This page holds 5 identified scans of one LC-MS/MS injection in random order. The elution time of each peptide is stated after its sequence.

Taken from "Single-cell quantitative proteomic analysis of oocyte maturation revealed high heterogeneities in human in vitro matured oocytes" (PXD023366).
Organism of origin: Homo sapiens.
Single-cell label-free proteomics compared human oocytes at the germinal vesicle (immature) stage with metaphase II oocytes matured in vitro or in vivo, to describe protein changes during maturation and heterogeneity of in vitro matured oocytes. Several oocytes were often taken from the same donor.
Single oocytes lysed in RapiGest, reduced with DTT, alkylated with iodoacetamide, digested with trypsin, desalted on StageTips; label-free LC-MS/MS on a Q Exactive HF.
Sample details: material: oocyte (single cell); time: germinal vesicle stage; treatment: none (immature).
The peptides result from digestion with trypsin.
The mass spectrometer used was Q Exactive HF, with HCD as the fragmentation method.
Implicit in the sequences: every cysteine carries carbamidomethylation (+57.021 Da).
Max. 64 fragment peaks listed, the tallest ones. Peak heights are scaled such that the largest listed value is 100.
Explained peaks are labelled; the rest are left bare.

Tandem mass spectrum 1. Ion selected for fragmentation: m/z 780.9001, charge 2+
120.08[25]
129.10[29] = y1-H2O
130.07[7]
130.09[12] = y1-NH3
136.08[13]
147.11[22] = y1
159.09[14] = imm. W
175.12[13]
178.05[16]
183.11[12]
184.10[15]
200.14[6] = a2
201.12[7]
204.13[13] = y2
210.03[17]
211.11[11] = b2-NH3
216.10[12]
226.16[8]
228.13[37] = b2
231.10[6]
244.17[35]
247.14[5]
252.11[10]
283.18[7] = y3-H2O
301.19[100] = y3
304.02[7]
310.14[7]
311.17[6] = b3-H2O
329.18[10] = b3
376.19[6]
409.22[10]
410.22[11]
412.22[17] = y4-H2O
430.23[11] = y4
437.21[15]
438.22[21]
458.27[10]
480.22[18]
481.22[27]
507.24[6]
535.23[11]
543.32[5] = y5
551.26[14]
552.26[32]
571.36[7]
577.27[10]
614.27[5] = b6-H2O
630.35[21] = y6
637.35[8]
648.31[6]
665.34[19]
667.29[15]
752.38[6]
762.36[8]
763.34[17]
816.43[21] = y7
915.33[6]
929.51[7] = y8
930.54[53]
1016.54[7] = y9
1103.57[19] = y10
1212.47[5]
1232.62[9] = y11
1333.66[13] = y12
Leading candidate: INTESSLWSLEPGK
Confidence in the match: very high, 99%
tR = 48.1 min

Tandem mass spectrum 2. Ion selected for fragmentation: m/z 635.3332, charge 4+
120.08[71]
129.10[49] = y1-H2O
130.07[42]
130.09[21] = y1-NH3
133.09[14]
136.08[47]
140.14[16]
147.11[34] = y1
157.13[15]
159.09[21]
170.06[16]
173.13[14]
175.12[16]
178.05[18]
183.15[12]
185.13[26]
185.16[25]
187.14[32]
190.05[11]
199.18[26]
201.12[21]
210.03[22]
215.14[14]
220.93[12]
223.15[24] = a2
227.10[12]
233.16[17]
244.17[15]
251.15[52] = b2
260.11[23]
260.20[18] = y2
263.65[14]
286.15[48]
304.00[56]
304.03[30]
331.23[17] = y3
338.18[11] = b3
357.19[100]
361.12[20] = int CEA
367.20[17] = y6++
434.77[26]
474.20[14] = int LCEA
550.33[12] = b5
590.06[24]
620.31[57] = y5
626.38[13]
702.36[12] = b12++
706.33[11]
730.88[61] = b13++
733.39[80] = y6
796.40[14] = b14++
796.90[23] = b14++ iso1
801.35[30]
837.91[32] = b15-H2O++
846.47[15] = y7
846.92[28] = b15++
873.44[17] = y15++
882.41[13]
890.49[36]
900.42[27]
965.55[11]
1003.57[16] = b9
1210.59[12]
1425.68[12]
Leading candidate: HLSLVENPLRDEGMTLLCEALK
Confidence in the match: very high, 99%
tR = 74.4 min

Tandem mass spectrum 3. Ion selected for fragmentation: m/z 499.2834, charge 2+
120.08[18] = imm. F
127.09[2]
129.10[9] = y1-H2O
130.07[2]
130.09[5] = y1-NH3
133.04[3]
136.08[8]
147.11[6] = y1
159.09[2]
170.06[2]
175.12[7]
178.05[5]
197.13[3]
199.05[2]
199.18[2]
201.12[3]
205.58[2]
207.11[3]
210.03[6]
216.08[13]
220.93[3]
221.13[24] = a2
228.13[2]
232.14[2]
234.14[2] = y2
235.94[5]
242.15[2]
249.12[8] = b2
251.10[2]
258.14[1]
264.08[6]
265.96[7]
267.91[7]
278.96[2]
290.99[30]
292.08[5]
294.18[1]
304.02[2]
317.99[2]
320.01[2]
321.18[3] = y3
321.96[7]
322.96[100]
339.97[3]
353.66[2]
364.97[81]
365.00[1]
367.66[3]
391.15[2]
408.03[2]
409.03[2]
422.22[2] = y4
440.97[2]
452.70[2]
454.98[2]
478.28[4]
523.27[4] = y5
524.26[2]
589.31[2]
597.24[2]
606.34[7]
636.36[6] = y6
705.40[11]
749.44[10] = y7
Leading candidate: TFLLTTSSK
Confidence in the match: very high, 99%
tR = 23.9 min

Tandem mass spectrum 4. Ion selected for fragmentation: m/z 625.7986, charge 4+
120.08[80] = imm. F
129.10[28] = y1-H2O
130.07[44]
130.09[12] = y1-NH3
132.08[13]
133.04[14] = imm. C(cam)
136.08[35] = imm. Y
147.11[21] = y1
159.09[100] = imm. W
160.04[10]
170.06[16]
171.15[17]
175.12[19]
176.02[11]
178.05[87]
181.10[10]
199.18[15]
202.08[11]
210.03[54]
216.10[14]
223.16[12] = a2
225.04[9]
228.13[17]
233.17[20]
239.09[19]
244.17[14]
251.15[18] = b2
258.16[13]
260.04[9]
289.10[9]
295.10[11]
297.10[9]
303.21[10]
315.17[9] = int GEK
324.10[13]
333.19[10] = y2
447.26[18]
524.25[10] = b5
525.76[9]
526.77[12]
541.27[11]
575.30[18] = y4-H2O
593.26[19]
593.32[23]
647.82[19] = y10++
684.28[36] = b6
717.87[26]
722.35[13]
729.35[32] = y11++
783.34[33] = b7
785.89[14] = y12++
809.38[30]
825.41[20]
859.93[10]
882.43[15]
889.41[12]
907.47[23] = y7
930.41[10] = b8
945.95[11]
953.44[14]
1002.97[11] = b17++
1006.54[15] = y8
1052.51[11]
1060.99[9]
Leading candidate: HISEGCVFIYCQVGEKPYWK
Confidence in the match: very high, 99%
tR = 42.4 min

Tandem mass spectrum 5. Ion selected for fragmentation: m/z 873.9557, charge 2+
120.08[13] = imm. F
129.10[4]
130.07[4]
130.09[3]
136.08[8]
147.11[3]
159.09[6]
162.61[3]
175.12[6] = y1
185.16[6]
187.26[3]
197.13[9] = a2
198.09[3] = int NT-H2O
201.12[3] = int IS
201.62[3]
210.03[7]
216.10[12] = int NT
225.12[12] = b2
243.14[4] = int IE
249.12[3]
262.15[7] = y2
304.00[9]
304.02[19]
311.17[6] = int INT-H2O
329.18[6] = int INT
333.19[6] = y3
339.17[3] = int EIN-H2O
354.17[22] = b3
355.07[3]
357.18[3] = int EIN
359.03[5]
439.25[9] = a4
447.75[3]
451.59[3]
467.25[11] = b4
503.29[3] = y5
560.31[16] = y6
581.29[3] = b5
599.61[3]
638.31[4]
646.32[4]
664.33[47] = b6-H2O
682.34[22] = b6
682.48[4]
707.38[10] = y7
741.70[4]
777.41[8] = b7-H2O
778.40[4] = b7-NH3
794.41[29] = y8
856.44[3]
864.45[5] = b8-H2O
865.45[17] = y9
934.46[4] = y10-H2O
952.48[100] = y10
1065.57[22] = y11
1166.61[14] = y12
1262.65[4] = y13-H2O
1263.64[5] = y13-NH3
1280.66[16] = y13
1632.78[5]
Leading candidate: (pyro)-QIEINTISASFGGLASR
Confidence in the match: very high, 99%
tR = 86.4 min